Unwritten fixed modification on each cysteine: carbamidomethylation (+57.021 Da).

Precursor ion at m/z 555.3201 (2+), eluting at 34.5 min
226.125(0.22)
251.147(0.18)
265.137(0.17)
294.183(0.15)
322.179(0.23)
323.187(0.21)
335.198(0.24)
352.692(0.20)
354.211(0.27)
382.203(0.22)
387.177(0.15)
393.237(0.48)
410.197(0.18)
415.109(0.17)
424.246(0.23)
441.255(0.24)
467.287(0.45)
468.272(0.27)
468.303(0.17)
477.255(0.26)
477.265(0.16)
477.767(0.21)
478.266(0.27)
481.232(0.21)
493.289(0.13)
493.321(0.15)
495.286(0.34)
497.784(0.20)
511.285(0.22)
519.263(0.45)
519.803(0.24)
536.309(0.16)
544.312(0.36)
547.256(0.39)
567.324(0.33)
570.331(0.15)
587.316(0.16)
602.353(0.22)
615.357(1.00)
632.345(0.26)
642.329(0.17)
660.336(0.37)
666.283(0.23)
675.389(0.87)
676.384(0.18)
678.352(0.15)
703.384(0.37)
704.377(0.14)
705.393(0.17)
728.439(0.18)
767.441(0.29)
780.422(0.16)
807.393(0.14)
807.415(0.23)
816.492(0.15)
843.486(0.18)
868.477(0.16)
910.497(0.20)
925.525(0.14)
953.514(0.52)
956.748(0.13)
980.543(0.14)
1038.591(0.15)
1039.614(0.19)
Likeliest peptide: ALT[-18.0106]GGIAHLFK, leaning, 80%
Assigned peaks:
294.183 → y2+
354.211 → a5+
382.203 → b5+
393.237 → y7++
495.286 → b6+
511.285 → y10-NH3++
519.803 → y10++
544.312 → y4+
615.357 → y5+
675.389 → a8+
703.384 → b8+
728.439 → y6+
925.525 → y9+
1038.591 → y10+

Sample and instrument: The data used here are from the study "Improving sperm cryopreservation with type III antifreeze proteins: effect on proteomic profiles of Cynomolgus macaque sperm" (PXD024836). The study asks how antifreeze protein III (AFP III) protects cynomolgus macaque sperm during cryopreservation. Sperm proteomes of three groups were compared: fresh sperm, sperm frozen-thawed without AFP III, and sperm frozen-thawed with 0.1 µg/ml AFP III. Sample details: organism: Macaca fascicularis; material: sperm. Enzymatic digestion was performed using trypsin. Acquisition was done on timsTOF Pro.